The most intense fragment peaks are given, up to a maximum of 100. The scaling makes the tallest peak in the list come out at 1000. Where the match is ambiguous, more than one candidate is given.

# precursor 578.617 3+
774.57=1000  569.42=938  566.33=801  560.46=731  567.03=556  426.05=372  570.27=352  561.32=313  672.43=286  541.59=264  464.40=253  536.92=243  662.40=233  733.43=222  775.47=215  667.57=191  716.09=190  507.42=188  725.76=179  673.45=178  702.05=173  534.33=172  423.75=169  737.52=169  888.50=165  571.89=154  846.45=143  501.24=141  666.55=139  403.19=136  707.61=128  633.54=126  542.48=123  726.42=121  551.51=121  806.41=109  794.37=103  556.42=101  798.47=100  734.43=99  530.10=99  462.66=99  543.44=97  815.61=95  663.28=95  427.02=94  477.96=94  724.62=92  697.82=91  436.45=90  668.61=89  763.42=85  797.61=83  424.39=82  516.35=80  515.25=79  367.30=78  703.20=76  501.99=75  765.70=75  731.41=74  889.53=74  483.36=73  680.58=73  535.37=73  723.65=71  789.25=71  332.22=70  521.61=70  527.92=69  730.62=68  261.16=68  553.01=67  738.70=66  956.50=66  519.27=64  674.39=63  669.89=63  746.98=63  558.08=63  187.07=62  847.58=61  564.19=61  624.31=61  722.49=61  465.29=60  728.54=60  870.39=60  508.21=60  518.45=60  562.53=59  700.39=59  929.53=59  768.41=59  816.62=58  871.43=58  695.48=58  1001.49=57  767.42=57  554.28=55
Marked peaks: 261.16 (y3+ +GGK), 332.22 (y4+ +A), 403.19 (y5+ +A), 534.33 (y6+ +M), 662.40 (y7+ +Q), 733.43 (y8+ +A), 846.45 (y9+ +L), 423.75 (y9++), 680.58 (y14++), 774.57 (y16++ +ST), 789.25 (b8+), 888.50 (b9+ +V), 1001.49 (b10+ +L), 501.24 (b10++), 536.92 (b11++ +A), 666.55 (b13++ +QM), 702.05 (b14++ +A), 737.52 (b15++ +A), 794.37 (b17++ +GG), 516.35 (y6-H2O+), 535.37 (y6+ 13C), 663.28 (y7+ 13C), 734.43 (y8+ 13C), 847.58 (y9+ 13C), 889.53 (b9+ 13C)
Sequence: SVSTSDDPVLAQMAAGGK - 99%
PTMs: none
Monoisotopic mass: 1732.8302 Da
Bond coverage: 11 of 17
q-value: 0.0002
From protein: Eukaryotic translation initiation factor 3 subunit 7 (CHLRE_05g242300v5, A0A2K3DSI2)
Species: Chlamydomonas reinhardtii
Measured neutral mass: 1732.829 Da
Order taken from the database: S1-V2, S3-T4, S5-P8

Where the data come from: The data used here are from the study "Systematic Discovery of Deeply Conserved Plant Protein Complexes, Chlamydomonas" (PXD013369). Origin (species): Chlamydomonas reinhardtii. Native lysis (liquid N2 grinding, freeze-thaw, NP40 buffer, sonication) or CelLytic PN nuclear extraction; SEC (BioSep-SEC-s4000) or mixed-bed ion exchange (PolyWAX-PolyWAX-PolyCAT); trypsin digestion (SP3 or in solution); C18 desalting; 75 min topspeed CID LC-MS/MS on Orbitrap Fusion or Fusion Lumos. The sample: run type: fraction series; strain: UTEX 2337 (cell wall-less); material: whole cells; extract: nuclear extract (CelLytic PN kit); method: size exclusion fractionation (BioSep-SEC-s4000), Orbitrap Fusion; fraction: 27. Proteolysis was carried out with trypsin. Expect fragment mass errors of up to 0.5 m/z.